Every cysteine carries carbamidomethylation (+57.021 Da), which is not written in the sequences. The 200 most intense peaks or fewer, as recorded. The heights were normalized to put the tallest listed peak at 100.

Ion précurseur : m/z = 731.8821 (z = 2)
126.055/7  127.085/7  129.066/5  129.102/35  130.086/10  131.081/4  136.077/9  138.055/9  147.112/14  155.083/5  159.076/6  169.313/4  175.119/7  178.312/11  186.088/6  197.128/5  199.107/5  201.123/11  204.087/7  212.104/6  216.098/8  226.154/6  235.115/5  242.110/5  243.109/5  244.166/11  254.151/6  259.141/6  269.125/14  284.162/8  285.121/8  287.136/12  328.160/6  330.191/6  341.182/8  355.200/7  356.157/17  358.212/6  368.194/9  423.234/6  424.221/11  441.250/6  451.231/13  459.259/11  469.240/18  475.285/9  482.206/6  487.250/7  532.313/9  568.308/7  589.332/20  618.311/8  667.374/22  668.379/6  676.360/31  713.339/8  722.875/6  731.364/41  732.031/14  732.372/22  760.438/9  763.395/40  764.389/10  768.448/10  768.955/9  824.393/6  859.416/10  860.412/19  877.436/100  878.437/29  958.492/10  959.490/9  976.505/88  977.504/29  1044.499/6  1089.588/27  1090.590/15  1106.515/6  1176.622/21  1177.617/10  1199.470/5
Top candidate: AGGTSLVNSSGGTQVK
Reliability: confident, 99%
Modifications: none
Molecular formula: C59H103N19O24
Calculated monoisotopic mass: 1461.7423 Da
Explained intensity: 63%
Cleavages seen: 12 of 15
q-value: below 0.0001
Taxon: Zalophus californianus
Measured neutral mass: 1461.750 Da
Order not fixed by the main ion series: A1-G2, T13-V15
Marked peaks: 147.112: y1; 475.285: y4; 532.313: y5; 589.332: y6; 676.360: y7; 763.395: y8; 877.436: y9; 976.505: y10; 1089.588: y11; 1176.622: y12; 129.066: b2; 186.088: b3; 287.136: b4; 487.250: b6; 129.102: y1-H2O; 130.086: y1-NH3; 859.416: y9-H2O; 860.412: y9-NH3; 958.492: y10-H2O; 269.125: b4-H2O; 356.157: b5-H2O; 469.240: b6-H2O; 568.308: b7-H2O; 259.141: a4; 459.259: a6; 722.875: parent-H2O^2+; 131.081: internal GT-CO; 159.076: internal GT; 201.123: internal SL; 216.098: internal GGT; 878.437: y9 isotope; 959.490: y10-H2O isotope; 977.504: y10 isotope; 1090.590: y11 isotope; 1177.617: y12 isotope

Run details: Sample from Zalophus californianus. The sample: material: cerebrospinal fluid; setting: stranded animals in rehabilitation, collected post-mortem. The protein sample was treated with trypsin for digestion. Source instrument: Orbitrap Fusion Lumos.